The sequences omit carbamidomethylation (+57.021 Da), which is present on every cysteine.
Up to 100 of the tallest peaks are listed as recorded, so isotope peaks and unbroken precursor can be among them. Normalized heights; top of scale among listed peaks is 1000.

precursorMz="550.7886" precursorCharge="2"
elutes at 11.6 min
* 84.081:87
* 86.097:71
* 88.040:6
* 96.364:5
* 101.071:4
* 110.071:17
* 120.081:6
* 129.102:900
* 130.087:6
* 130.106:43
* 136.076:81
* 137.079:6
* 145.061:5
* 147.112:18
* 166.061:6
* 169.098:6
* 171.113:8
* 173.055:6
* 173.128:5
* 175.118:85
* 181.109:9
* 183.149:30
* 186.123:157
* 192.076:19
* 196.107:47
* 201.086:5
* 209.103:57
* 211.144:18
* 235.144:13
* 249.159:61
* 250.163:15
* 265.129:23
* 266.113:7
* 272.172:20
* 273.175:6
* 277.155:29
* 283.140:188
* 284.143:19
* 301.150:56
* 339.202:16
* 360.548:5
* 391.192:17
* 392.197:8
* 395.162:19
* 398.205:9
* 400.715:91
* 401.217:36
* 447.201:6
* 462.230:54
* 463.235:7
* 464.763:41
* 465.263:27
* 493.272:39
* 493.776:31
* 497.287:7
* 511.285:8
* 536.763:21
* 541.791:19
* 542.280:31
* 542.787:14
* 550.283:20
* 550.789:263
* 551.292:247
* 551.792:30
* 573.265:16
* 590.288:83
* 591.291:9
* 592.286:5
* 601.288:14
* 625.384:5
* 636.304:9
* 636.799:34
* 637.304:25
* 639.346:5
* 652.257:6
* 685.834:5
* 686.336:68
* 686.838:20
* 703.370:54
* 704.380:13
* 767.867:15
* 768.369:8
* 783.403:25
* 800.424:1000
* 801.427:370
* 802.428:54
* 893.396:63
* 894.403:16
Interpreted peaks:
immonium K-NH3: 84.08
immonium L/I: 86.10
a1: 88.04
immonium Q: 101.07
a2: 145.06
b2: 173.06
y1: 175.12
internal-PL-CO: 183.15
internal-GK: 186.12
internal-PL: 211.14
b3-H2O: 283.14
b3-H2O iso1: 284.14
b3: 301.15
internal-PLQ: 339.20
y3: 391.19
y3 iso1: 392.20
b4: 398.21
y7++: 400.72
y7++ iso1: 401.22
y4: 462.23
y4 iso1: 463.24
y8++: 464.76
y8++ iso1: 465.26
y9++: 493.27
y9++ iso1: 493.78
b5: 511.29
parent++: 550.79
parent++ iso1: 551.29
parent++ iso2: 551.79
y5-NH3: 573.27
y5: 590.29
y5 iso1: 591.29
b6: 639.35
y6: 703.37
y6 iso1: 704.38
y7-NH3: 783.40
y7: 800.42
y7 iso1: 801.43
y7 iso2: 802.43
Peptide call: DGKPLQASER - 99%
Calculated monoisotopic mass: 1099.5622 Da
Explained intensity: 64%
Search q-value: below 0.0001
Precursor neutral mass: 1099.563 Da
Order taken from the database: S8-E9

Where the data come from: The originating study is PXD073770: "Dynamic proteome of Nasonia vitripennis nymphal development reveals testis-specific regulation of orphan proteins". Sample organism: Nasonia vitripennis. Proteomic profiling of heads, legs and testes of Nasonia vitripennis males across four successive pupal stages (white, red-eyed white, bicolor, black nymph), with a focus on testis differentiation. Each tissue and stage was sampled as three independent pools of 64 wasps. The protein sample was treated with trypsin for digestion. For these measurements the instrument was Q Exactive HF.